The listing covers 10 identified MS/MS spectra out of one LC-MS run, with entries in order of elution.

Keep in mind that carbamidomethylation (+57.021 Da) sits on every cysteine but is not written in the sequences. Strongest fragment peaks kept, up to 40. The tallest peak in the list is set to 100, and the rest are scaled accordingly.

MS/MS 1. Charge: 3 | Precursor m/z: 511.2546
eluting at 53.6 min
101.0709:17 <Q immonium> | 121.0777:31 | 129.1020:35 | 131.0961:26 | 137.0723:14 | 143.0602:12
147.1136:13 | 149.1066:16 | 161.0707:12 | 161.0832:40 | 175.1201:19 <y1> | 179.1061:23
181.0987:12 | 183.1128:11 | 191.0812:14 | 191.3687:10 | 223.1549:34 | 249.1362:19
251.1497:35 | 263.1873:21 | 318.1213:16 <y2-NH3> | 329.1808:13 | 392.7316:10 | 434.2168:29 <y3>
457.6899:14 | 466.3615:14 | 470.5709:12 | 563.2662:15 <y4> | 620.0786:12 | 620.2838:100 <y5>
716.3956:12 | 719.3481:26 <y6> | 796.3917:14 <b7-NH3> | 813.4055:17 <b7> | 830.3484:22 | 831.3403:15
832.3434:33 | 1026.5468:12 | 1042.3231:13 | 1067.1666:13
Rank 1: LKENEAQVGEVCR
Assignment confidence: 90%
Error: -2.7 ppm; Order not fixed by the main ion series: L1-Q7, V11-C12

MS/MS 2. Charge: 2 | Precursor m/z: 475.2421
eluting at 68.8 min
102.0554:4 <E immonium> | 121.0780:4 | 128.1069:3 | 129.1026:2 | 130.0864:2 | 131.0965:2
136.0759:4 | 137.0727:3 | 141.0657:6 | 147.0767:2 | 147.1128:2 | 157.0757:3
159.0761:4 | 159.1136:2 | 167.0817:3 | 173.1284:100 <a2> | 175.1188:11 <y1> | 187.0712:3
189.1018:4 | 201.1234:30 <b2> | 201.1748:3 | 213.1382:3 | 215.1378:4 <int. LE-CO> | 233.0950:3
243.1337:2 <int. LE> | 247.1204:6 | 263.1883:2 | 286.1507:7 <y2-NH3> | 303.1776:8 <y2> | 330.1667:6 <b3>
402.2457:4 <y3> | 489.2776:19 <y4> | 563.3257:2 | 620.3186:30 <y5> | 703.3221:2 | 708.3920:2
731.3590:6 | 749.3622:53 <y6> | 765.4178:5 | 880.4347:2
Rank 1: SLEMSVQR
Assignment confidence: 99%
Error: -0.2 ppm; Order not fixed by the main ion series: S1-L2

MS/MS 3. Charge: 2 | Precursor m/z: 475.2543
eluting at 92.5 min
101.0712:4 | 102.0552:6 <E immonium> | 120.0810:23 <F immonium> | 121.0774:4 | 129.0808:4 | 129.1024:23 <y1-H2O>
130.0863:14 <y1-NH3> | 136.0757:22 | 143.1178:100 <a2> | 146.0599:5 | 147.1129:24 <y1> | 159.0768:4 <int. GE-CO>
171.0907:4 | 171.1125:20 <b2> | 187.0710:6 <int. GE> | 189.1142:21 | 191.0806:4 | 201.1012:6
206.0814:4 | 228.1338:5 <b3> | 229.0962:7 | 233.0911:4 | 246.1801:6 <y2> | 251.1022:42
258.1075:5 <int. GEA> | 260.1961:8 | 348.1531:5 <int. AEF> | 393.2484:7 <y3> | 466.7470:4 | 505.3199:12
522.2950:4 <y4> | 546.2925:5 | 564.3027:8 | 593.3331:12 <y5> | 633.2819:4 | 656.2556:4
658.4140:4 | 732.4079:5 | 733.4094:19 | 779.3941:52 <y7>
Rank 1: GLGEAEFVK
Assignment confidence: 99%
Error: +2.5 ppm; Order not fixed by the main ion series: G1-L2

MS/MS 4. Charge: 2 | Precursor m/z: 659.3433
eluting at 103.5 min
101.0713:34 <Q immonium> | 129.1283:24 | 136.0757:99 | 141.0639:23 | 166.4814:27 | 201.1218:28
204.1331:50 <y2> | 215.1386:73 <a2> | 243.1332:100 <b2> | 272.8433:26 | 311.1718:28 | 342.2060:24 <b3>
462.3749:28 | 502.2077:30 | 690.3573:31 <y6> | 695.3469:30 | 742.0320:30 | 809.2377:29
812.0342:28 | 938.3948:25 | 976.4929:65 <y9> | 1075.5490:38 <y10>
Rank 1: IEVSAQNSWVGK
Assignment confidence: 90%
Error: -0.3 ppm; Order not fixed by the main ion series: I1-E2, S4-Q6, N7-V10, G11-K12

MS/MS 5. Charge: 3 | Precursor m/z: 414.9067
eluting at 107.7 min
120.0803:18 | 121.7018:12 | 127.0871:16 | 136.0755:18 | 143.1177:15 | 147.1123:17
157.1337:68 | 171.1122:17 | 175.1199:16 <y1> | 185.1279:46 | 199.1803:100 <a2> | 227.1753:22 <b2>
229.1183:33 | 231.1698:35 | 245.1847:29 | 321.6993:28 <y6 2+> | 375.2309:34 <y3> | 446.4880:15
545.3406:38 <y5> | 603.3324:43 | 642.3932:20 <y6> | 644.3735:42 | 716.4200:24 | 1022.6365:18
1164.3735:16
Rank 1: LIESSAPGIISR
Assignment confidence: 90%
Error: +0.3 ppm; Order not fixed by the main ion series: E3-A6, G8-I9, I10-S11

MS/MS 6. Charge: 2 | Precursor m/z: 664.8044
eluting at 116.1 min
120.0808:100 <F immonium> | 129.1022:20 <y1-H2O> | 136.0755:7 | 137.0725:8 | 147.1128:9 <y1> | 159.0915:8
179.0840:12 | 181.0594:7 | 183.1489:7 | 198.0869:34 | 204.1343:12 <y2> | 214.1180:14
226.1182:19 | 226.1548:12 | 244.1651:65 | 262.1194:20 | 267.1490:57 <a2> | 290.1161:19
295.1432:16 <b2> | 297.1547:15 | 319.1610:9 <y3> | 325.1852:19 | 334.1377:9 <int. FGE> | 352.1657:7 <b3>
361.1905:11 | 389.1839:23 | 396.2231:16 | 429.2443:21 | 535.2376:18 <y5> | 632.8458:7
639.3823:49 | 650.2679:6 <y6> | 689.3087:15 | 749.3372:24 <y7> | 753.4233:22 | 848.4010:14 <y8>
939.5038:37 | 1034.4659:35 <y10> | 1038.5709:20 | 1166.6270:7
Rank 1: FFGEVVDSEDGK
Assignment confidence: 99%
Error: +0.8 ppm; Order not fixed by the main ion series: S8-E9

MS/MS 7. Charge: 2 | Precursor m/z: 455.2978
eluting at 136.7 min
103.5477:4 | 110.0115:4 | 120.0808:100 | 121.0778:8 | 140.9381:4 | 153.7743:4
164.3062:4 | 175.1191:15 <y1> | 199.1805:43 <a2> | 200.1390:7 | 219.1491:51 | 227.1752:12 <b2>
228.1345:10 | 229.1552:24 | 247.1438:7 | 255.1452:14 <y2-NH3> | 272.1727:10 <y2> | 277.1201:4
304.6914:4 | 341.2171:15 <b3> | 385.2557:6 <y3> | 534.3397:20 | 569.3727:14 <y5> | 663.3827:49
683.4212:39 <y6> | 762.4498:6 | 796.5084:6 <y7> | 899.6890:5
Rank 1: LLNLALPR
Assignment confidence: 99%
Error: +0.3 ppm; Order not fixed by the main ion series: L4-A5

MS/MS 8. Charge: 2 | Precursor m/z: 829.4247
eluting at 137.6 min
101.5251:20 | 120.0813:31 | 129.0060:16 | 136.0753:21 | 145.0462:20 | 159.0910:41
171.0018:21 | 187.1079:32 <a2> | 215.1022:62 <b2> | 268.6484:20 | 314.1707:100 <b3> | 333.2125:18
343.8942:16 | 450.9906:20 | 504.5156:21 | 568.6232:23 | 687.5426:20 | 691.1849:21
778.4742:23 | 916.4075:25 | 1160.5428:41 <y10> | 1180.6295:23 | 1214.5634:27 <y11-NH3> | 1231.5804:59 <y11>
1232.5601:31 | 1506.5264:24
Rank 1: DVVIANTDNVLEAER
Assignment confidence: 90%
Error: +1.8 ppm; Order not fixed by the main ion series: D1-V2, N6-R15

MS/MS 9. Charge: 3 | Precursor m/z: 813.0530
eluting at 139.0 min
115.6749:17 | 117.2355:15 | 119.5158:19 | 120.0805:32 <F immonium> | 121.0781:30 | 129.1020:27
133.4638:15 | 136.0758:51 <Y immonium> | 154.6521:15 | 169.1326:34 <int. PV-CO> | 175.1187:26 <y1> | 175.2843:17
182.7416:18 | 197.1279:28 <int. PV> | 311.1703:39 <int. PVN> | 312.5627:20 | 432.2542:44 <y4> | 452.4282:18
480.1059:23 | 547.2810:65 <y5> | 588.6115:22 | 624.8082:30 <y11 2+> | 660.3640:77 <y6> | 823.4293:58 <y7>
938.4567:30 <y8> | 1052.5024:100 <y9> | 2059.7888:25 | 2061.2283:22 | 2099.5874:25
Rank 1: FKDGYM[Oxidation]ISSGSPVNDYIDSAVR
Assignment confidence: 90%
Error: +4.3 ppm; Order not fixed by the main ion series: F1-S11, P12-V13, S19-V21

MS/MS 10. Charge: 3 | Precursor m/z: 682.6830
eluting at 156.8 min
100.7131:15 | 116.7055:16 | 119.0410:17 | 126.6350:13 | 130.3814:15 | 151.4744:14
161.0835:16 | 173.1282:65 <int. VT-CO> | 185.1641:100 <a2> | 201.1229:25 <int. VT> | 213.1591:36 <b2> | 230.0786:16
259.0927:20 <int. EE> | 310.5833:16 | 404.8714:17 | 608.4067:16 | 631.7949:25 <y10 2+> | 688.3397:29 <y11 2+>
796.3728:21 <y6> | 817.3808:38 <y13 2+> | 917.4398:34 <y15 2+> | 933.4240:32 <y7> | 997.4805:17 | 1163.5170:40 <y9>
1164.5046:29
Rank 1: LVTVEEIVTEHWNTYGR
Assignment confidence: 90%
Error: +2.6 ppm; Order not fixed by the main ion series: L1-V2, T3-V4, T9-E10, W12-R17

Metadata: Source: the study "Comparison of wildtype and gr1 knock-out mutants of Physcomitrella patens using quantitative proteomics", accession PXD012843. The sample analysed here came from Physcomitrium patens. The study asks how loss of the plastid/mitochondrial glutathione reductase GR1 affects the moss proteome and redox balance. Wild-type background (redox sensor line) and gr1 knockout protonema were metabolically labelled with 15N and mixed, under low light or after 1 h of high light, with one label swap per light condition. Sample details: material: protonema; treatment: low light; mixed genotypes: wild type background (plastid roGFP2 sensor line) and gr1 knockout. Digest: trypsin. Spectra from Q Exactive, fragmentation method HCD.